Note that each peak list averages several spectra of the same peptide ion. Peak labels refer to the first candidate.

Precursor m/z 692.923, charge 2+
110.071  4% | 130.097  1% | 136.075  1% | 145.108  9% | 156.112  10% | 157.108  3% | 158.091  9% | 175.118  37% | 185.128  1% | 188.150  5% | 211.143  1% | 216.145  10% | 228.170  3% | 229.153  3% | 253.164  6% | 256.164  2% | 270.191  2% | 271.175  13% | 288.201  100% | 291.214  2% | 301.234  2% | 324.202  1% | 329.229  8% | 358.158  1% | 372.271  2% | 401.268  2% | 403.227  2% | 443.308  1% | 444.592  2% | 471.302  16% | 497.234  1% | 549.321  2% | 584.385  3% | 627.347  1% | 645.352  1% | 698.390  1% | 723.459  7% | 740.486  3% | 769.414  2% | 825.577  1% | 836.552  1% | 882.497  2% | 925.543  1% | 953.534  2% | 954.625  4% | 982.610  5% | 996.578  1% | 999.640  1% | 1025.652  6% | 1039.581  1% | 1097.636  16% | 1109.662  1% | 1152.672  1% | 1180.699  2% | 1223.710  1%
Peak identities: y1 +R 175.118 | y2 +L 288.201 | y3 +D 403.227 | y5 +LE 645.352 | b1 +[+144.1021]-A 216.145 | b2 +L 329.229 | b4 +AA 471.302 | b5 +L 584.385 | b6 +R 740.486 | b8 +LE 982.610 | b9 +D 1097.636 | b9(2+) 549.321 | y1-H2O 157.108 | y1-NH3 158.091 | y2-H2O 270.191 | y2-NH3 271.175 | y5-H2O 627.347 | y9-NH3 1039.581 | y10-NH3 1152.672 | b6-NH3 723.459 | a1 188.150 | a2 301.234 | a3 372.271 | a4 443.308 | a8 954.625 | LA internal 185.128 | LAA internal 256.164 | LED internal 358.158 | tag ion 145.108
Sequence: [+144.1021]-ALAALRLEDLR
Estimated probability: 0.99
Modifications: an iTRAQ 4-plex tag on the N-terminus | Chemical formula: C58[13C]3H109N18[15N]O17 | Theoretical neutral mass: 1383.8320 Da | Source protein: Ribulose bisphosphate carboxylase large chain (rbcL, O03042) | Taxon: Arabidopsis thaliana | Order taken from the database: L7-E8

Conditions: Sample origin: Arabidopsis thaliana. Peptides were fragmented with HCD.